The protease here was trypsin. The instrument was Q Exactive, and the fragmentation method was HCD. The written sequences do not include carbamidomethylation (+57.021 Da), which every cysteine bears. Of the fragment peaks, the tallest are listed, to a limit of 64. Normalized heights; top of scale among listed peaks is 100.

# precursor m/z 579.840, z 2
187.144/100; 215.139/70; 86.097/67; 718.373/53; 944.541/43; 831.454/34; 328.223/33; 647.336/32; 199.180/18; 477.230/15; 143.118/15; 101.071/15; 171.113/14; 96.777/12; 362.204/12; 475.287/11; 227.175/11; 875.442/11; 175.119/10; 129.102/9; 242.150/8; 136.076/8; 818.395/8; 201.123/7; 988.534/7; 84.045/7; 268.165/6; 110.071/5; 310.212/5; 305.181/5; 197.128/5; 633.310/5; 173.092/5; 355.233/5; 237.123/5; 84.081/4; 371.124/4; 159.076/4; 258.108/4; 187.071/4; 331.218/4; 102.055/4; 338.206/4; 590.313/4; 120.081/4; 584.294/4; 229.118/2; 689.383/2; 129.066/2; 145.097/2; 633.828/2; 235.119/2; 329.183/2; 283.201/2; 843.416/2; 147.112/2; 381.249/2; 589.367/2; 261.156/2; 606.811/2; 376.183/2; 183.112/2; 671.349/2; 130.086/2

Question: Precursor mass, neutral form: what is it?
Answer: 1157.665 Da, where the mass equals 2 times (m/z − 1.00728).

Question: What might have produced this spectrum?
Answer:
1) TLLLAGDIGGTK 99%

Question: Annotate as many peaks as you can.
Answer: 84.081 K-NH3 immonium; 86.097 L/I immonium; 101.071 int AG-CO; 129.066 int AG; 129.102 y1-H2O; 130.086 y1-NH3; 143.118 int IG-CO; 147.112 y1; 159.076 int GT; 171.113 int IG; 187.144 a2; 197.128 b2-H2O; 199.180 int LL-CO; 201.123 int DI-CO; 215.139 b2; 227.175 int LL; 229.118 int DI; 242.150 int LAG; 305.181 y3; 310.212 b3-H2O; 328.223 b3; 329.183 int IGGT; 355.233 int LLAG; 362.204 y4; 475.287 y5; 590.313 y6; 647.336 y7; 718.373 y8; 831.454 y9; 944.541 y10

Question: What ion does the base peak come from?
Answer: m/z 187.144 is a2: the first 2 residues (TL), charge 1+, minus CO.

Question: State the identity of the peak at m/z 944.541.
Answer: The signal at m/z 944.541 corresponds to y10, namely the last 10 residues (LLAGDIGGTK), charge 1+.

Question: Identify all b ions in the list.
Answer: b2 and b3.

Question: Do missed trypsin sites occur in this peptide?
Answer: Zero.